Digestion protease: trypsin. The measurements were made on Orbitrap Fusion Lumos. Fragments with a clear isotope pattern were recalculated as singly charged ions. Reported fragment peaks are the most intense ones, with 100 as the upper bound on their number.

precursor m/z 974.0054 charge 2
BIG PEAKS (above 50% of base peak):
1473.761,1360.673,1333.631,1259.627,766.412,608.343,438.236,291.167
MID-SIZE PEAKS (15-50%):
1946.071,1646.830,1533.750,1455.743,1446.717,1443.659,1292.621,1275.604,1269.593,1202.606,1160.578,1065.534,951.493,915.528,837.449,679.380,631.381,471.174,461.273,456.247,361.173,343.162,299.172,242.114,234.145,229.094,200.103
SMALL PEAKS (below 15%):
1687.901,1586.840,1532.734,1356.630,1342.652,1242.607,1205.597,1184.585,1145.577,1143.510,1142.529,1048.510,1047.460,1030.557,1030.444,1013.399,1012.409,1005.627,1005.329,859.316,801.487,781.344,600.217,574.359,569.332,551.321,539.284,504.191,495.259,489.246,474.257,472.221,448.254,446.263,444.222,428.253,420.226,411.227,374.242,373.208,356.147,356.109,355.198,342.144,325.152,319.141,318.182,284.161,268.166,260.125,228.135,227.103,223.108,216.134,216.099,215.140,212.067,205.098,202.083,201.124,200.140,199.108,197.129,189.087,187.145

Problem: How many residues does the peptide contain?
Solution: 20 residues in total.

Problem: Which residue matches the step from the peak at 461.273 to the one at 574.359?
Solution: It works out to 113.086, which fits leucine or isoleucine (L/I) (residue mass 113.084).

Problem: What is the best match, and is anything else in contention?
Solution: TSATILTGGDDNGLGLSNLK 99%

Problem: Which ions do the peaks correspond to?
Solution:
y3 +NLK	374.24
y4 +S	461.27
y5 +L	574.36
y6 +G	631.38
y8 +GL	801.49
y9 +N	915.53
y10 +D	1030.56
y11 +D	1145.58
y12 +G	1202.61
y13 +G	1259.63
y14 +T	1360.67
y15 +L	1473.76
y16 +I	1586.84
y17 +T	1687.90
b2 +TS	189.09
b3 +A	260.13
b4 +T	361.17
b5 +I	474.26
y12-18	1184.59
y13-17	1242.61
y14-18	1342.65
y15-18	1455.74
b3-18	242.11
b4-18	343.16
b5-18	456.25
b6-18	569.33
b15-17	1356.63
a5	446.26
int TGG	216.10
int GLG	228.14
int SATI	373.21
int LSNL	428.25

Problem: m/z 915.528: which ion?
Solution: Assignment for m/z 915.528: y9, i.e. the last 9 residues (NGLGLSNLK), charge 1+.